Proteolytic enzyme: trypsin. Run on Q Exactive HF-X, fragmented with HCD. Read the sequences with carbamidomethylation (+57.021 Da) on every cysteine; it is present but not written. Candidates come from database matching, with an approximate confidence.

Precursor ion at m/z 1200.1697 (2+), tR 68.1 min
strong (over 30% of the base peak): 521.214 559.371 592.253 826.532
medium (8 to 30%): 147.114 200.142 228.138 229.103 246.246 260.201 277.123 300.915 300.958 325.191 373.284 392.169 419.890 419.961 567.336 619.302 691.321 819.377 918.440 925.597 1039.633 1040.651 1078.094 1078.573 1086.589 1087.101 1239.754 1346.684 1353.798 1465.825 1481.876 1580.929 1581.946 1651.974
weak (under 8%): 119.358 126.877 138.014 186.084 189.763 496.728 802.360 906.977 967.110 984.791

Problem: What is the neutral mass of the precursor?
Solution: From (m/z − 1.00728) × 2 we get 2398.325 Da.

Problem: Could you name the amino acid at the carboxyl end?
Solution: Lysine (K).

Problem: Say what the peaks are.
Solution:
826.532  y7
521.214  internal PMYE
559.371  y4
592.253  internal PMYEA
200.142  a2
1039.633  y9
819.377  b7
691.321  internal PMYEAV
392.169  internal PMY
1481.876  y13
373.284  y3
1239.754  y11
1353.798  y12
567.336  internal PAVWL
229.103  internal PM
147.114  y1
1581.946  y14 13C
260.201  y2
1580.929  y14
1651.974  y15
1086.589  y19^2
325.191  b3
918.440  b8
228.138  b2
925.597  y8
619.302  b5
1078.094  y19-17^2
802.360  b7-17

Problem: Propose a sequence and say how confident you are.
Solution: NIPMYEAVQNSINVPAVWLLK
Match confidence: 0.90